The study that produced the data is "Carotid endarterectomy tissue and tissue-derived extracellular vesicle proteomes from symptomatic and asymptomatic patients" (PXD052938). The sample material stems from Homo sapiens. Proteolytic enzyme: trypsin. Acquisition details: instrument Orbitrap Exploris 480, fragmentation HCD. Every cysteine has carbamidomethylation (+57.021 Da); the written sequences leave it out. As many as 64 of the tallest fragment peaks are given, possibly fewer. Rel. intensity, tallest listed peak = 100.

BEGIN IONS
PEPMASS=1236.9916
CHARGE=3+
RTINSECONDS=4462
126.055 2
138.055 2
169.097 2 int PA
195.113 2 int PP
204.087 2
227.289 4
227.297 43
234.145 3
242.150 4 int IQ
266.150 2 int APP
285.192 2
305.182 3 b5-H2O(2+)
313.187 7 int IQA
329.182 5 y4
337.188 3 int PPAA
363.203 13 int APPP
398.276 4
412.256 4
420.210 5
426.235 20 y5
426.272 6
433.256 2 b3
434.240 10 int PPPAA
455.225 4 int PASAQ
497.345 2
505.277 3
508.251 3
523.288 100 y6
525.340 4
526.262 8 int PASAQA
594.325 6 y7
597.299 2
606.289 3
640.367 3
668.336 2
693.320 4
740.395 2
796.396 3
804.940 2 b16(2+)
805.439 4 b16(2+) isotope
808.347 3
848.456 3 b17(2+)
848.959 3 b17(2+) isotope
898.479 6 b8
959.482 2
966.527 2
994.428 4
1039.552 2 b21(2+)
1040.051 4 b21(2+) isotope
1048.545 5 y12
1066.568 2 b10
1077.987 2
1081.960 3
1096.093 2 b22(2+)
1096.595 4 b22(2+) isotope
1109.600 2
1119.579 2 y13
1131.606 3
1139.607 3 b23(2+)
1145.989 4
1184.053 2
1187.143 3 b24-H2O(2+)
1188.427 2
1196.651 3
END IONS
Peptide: YRLPPGVDPAAVTSALSPEGVLSIQAAPASAQAPPPAAA
Est. probability: 90%
Modifications: none
Chemical formula: C166H266N44O52
Intensity explained: 63%
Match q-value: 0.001
Neutral mass: 3707.953 Da
Residues the ladder does not order: Y1-L3, P4-D8, P9-A10, A11-L16, P18-V21, I24-A26, P28-Q32, P36-A39